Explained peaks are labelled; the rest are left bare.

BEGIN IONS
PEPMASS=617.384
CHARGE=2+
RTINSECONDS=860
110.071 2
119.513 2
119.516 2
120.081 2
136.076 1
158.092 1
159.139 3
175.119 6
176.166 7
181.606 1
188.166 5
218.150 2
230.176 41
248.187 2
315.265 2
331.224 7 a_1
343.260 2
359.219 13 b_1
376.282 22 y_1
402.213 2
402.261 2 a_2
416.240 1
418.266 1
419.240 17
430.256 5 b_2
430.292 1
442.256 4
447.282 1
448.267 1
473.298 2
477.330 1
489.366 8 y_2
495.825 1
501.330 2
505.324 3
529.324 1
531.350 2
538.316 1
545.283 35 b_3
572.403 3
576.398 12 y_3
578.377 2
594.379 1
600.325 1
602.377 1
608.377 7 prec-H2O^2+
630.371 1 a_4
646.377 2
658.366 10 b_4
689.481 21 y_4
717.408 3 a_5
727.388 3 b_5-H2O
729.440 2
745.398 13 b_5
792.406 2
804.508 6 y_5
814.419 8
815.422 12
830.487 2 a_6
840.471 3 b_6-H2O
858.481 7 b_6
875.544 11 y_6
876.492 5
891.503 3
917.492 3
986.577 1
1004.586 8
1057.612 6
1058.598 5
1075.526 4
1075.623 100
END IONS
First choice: [TMT6plex]-EADLSLK[TMT6plex]
Confidence: 99%
Mods: a TMT 6/10/11-plex tag on the N-terminus and a TMT 6/10/11-plex tag on K7
Chemical formula: C49[13C]8H98N10[15N]2O17
Explained intensity: 40%
From protein: Phenylalanine--tRNA ligase beta subunit (pheT, Q8XE32)
Position in protein: 490-496

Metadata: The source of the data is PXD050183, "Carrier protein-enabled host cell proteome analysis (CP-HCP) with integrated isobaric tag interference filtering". In terms of species, the sample is from Escherichia coli. Proteins were subjected to digestion with trypsin. For these measurements the instrument was Orbitrap Fusion and fragmentation was done by HCD.